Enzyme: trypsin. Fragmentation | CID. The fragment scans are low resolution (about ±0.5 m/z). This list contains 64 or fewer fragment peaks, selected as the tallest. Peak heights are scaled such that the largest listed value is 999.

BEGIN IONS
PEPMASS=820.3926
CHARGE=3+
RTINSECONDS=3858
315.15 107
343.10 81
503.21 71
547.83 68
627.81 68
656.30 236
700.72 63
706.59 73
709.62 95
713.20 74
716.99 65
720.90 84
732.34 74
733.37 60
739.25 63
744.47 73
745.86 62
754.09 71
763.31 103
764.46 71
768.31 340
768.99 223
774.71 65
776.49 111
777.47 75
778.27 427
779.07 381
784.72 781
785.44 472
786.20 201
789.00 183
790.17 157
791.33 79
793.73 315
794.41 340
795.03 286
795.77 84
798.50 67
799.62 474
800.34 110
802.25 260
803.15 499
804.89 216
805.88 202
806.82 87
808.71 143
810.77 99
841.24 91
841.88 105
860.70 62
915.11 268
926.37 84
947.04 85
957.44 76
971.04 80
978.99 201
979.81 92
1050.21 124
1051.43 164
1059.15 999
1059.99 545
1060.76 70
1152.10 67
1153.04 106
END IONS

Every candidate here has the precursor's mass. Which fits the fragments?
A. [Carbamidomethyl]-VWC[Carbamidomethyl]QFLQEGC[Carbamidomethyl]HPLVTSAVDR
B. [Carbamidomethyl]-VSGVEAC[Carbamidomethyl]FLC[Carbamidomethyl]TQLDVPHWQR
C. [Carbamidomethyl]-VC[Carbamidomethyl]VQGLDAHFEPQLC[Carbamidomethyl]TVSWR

[Carbamidomethyl]-VWC[Carbamidomethyl]QFLQEGC[Carbamidomethyl]HPLVTSAVDR (A). Number of matched b and y ions: 16 for A, 3 for B and 3 for C.

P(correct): 85%
Assigned peaks: 1059.15 y18 2+; 784.72 y14 2+; 778.27 b5; 768.31 y19 3+; 915.11 y16 2+; 656.30 y12 2+; 978.99 y17 2+; 1050.21 y18-H2O 2+; 800.34 b12 2+; 315.15 a2; 841.88 y15 2+; 720.90 y13 2+; 343.10 b2; 957.44 y9; 706.59 y18 3+; 503.21 b3; 547.83 y10 2+; 627.81 y11 2+; 1152.10 y19 2+